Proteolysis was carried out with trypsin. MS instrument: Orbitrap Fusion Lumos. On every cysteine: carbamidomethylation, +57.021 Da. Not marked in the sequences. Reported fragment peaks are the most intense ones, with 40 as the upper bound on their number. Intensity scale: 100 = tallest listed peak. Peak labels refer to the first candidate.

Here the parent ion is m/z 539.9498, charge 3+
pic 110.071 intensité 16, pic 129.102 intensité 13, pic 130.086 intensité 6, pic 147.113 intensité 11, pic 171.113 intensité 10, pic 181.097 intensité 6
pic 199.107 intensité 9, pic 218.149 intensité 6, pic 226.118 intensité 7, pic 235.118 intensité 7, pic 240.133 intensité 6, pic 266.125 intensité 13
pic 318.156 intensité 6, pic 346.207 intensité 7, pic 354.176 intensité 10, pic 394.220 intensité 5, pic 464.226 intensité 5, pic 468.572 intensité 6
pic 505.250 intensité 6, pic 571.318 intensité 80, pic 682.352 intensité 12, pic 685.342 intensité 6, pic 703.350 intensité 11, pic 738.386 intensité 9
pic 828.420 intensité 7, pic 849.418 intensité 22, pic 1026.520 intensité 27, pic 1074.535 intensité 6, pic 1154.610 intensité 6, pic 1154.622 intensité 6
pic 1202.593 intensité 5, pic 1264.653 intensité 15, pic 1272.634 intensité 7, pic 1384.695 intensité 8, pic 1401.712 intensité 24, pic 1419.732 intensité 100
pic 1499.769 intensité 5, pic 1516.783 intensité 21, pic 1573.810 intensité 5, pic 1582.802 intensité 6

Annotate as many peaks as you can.
147.113 [y(1) +K]; 218.149 [y(2) +A]; 346.207 [y(3) +Q]; 571.318 [y(5) +PQ]; 828.420 [y(7) +EQ]; 1026.520 [y(9) +PT]; 1154.622 [y(10) +K]; 1419.732 [y(12) +HQ]; 1516.783 [y(13) +P]; 199.107 [b(2) +TP]; 464.226 [b(4) +HQ]; 1272.634 [b(11)]; 129.102 [y(1)-H2O]; 130.086 [y(1)-NH3]; 682.352 [y(6)-NH3]; 505.250 [y(9)-NH3 2+]; 1264.653 [y(11)-H2O]; 1401.712 [y(12)-H2O]; 1499.769 [y(13)-NH3]; 181.097 [b(2)-H2O]; 318.156 [b(3)-H2O]; 171.113 [a(2)]; 226.118 [int. QP]; 235.118 [int. PH]; 266.125 [int. HQ]; 354.176 [int. QPQ]; 394.220 [int. HQK]; 110.071 [Imm-H]

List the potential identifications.
TPHQKPTEQPQQAK (0.99)

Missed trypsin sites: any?
None were missed.

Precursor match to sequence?
Compared with the calculated m/z (539.9496), the error amounts to +0.3 ppm.

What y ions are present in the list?
y1, y2, y3, y5, y7, y9, y10, y12 and y13.